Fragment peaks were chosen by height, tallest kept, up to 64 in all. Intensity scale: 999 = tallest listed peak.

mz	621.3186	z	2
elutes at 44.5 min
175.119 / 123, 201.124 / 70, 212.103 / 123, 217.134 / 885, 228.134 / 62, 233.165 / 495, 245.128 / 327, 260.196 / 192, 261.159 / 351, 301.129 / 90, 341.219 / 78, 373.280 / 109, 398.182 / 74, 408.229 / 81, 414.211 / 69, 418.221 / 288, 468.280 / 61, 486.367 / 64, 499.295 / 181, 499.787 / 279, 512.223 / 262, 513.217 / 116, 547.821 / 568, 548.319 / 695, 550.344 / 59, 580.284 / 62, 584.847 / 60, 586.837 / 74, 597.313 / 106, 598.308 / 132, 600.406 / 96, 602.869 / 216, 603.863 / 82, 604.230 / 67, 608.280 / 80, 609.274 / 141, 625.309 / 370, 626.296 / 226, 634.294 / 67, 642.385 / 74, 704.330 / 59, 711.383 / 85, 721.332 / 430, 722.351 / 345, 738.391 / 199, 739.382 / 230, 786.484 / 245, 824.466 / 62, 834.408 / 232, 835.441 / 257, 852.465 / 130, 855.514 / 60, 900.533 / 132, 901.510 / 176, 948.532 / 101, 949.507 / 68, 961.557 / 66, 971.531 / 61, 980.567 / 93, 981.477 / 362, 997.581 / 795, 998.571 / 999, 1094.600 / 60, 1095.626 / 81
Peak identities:
  175.119 y1
  418.221 y3
  634.294 y5
  721.332 y6
  834.408 y7
  981.477 y8
  261.159 b2
  408.229 b3
  233.165 a2
Proposed peptide: FLFISTDWGR
Est. probability: 99%
PTMs: none; Calculated mass: 1240.6241 Da; Error: -1.1 ppm; Share of listed intensity explained: 19%; Bond coverage: 6 of 9; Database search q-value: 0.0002; Observed mass: 1240.623 Da; Order not shown by the fragments: F1-L2, T6-D7, W8-G9
Likely also present: FPPNWNILIK (2+, m/z 621.35): b2 245.128, y2 260.196, y3 373.280, y4 486.367, y5 600.406, y6 786.484, y7 900.533, y8 997.581

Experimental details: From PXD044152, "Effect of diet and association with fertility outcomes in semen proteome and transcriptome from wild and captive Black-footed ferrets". Biological source: Mustela nigripes. Semen from wild and captive black-footed ferrets kept on different diets (wild prairie dog diet, control horsemeat diet, vitamin E supplemented diet, carcass diet) was profiled by proteomics and transcriptomics to explore links between diet, captivity and fertility. For proteomics, semen from animals of the same diet group was pooled because protein amounts were small. Conditions of this sample: material: semen (pooled by diet group); method: C18 nanoLC 60 min, Orbitrap Exploris 480, data-dependent acquisition. Proteolysis: trypsin.